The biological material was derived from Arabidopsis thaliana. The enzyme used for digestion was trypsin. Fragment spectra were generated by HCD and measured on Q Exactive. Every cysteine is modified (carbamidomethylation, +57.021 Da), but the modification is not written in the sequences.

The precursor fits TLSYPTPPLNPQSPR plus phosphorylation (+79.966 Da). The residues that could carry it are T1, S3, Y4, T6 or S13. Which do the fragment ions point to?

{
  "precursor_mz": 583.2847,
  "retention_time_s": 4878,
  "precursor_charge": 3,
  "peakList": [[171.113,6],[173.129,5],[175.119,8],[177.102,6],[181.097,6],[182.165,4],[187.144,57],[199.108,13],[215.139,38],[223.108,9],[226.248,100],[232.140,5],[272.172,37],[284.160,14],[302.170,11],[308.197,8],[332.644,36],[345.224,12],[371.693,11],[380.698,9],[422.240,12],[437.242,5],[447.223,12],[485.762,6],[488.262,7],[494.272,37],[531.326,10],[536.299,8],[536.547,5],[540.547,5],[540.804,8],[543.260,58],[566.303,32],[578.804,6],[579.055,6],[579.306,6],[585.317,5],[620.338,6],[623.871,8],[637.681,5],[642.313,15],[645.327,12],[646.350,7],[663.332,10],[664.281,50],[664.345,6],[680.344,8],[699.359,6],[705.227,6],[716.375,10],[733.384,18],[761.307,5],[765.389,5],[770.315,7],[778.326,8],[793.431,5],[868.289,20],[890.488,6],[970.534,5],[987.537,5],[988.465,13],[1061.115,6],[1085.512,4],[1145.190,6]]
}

The modification is assigned to S13: TLSYPTPPLNPQS[Phospho]PR. The assignment to S13 agrees with y5++ at 332.644, y9++ at 543.260 and y5 at 664.281, while the assignment to T6 does not. Putting the modification on S13 matches y5++ at 332.644, y9++ at 543.260 and y5 at 664.281; putting it on Y4 does not. Modification at S13 explains y5++ at 332.644, y9++ at 543.260 and y5 at 664.281; modification at S3 does not.

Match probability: 0.99
Peaks accounted for: 171.11 (internal-PT-CO) | 175.12 (y1) | 181.10 (internal-PT-H2O) | 187.14 (a2) | 199.11 (internal-PT) | 215.14 (b2) | 272.17 (y2) | 284.16 (b3-H2O) | 302.17 (b3) | 308.20 (internal-PPL) | 332.64 (y5++) | 422.24 (internal-PPLN) | 447.22 (b4-H2O) | 494.27 (y9-H3PO4++) | 543.26 (y9++) | 566.30 (y5-H3PO4) | 620.34 (internal-PTPPLN) | 642.31 (y11++) | 645.33 (b6-H2O) | 663.33 (b6) | 664.28 (y5) | 680.34 (y6-H3PO4) | 761.31 (y6-NH3) | 778.33 (y6) | 793.43 (y7-H3PO4) | 890.49 (y8-H3PO4) | 970.53 (b9) | 987.54 (y9-H3PO4) | 988.47 (y8) | 1085.51 (y9)